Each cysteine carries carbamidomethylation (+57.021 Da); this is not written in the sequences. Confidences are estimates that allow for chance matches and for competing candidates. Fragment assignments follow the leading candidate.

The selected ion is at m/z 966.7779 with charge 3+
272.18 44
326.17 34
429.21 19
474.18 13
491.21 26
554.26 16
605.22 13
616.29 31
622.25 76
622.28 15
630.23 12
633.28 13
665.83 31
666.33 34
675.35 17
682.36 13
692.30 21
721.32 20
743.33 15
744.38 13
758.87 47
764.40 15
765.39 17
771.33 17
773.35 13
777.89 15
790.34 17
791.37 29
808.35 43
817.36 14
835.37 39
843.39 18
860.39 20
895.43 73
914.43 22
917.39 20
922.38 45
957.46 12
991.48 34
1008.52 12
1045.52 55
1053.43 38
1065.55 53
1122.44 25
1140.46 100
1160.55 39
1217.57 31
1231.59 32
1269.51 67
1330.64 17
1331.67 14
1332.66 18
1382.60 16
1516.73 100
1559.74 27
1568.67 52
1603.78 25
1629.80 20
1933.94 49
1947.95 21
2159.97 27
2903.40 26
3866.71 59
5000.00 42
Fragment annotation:
  272.18 a2
  326.17 internal PID
  429.21 internal WIE
  474.18 y4-NH3
  491.21 y4
  605.22 y5-NH3
  622.25 y5
  675.35 b5
  682.36 internal PIDAVW
  721.32 y6
  790.34 y7-H2O
  808.35 y7
  817.36 b6-H2O
  835.37 b6
  914.43 b7-H2O
  922.38 y8
  1045.52 b8
  1053.43 y9
  1122.44 y10-H2O
  1140.46 y10
  1160.55 b9
  1231.59 b10
  1269.51 y11
  1330.64 b11
  1382.60 y12
  1516.73 b12
  1568.67 y13
  1629.80 b13
  2159.97 b18-H2O
Potential peptides: {"WILFDCPIDAVWIESMNSVMDDNK": "99%"}
Elemental formula: C129H192N30O40S3 | Calculated mass: 2897.3074 Da | Explained intensity: 54% | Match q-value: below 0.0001 | Neutral mass: 2897.312 Da

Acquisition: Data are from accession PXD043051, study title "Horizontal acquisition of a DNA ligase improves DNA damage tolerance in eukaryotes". Sample from Adineta vaga. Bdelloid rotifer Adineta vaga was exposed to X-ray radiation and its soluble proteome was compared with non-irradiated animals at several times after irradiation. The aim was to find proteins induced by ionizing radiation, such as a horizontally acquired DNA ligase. Experimental condition: material: whole animal soluble protein extract. The peptides result from digestion with trypsin. Acquisition was done on timsTOF Pro.